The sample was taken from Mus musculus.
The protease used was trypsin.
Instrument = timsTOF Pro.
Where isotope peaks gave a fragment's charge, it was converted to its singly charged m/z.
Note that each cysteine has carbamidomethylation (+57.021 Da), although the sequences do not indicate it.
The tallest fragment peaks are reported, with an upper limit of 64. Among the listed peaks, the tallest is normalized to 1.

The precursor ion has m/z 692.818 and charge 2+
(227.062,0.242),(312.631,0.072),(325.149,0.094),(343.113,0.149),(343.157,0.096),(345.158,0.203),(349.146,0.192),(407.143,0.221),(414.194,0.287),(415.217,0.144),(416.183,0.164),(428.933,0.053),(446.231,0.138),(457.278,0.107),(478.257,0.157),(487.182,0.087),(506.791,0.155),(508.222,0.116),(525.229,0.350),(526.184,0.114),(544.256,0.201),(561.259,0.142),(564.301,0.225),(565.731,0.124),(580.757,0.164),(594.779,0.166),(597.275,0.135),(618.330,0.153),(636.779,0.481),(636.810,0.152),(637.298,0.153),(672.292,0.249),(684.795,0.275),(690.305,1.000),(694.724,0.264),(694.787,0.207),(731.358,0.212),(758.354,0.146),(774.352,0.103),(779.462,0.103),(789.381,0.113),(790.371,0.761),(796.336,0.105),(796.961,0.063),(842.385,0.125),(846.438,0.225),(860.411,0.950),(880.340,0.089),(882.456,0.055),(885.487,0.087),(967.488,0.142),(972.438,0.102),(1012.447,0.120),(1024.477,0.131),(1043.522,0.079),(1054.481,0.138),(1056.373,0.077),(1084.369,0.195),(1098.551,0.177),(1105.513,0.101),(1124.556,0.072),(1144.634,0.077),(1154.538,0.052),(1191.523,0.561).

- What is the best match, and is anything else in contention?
  [Gln->pyro-Glu]-QAVDQAVEDAEAR (99%)

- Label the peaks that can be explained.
  y4 = 446.231, y5 = 561.259, y6 = 690.305, y7 = 789.381, y8 = 860.411, y12(2+) = 637.298, b5 = 525.229, y6-H2O = 672.292, y8-H2O = 842.385, internal-VDQ = 343.157, internal-AVDQ = 414.194

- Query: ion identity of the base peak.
  At m/z 690.305: y6, corresponding to the last 6 residues (EDAEAR), charge 1+.